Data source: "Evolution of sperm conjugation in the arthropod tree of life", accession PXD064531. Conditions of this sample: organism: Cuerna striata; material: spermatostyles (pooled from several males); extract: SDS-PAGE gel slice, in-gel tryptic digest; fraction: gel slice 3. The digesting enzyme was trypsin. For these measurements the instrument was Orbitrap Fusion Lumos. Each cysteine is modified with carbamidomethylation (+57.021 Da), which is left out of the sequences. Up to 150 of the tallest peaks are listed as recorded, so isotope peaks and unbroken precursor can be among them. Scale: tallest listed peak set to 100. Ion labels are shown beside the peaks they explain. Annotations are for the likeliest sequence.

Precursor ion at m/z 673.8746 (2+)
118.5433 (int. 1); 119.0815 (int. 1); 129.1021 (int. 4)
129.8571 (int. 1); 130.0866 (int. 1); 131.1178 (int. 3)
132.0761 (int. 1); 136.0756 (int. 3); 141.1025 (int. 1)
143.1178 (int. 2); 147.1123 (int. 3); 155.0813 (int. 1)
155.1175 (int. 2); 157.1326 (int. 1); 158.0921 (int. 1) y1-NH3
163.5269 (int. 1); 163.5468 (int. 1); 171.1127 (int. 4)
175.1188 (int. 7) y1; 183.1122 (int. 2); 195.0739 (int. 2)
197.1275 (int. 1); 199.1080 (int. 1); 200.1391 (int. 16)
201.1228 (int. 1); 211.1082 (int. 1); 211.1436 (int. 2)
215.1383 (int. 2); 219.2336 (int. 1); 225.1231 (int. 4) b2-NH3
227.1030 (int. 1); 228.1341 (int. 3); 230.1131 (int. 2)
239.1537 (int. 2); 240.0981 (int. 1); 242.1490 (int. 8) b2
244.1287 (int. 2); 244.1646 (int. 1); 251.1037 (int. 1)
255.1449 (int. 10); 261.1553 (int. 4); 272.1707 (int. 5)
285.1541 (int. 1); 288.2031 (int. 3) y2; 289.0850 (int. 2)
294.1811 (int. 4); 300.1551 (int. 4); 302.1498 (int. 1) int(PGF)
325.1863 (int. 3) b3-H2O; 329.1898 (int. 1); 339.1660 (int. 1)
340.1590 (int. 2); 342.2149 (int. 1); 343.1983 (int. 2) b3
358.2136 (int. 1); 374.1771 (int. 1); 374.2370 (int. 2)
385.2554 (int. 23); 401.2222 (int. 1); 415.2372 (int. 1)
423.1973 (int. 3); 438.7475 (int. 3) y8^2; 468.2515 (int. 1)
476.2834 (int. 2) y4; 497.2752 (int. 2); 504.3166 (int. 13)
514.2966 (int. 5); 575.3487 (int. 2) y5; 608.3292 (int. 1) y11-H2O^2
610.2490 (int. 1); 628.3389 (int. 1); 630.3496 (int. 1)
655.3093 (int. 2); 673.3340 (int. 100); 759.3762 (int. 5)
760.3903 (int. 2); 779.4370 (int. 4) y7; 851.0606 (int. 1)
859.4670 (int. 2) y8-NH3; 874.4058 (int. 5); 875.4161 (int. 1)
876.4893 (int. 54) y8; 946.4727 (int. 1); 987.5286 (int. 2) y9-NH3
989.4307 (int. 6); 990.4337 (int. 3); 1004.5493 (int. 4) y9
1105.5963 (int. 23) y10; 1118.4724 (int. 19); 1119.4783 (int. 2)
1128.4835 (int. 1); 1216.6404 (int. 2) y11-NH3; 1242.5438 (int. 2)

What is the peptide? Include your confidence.
IQTQPGFVSTLR, 0.99
Probably co-isolated: NIEDDMNPELR (2+), giving 228.13: b2, 514.30: y4, 628.34: y5, 759.38: y6, 874.41: y7, 989.43: y8, 1118.47: y9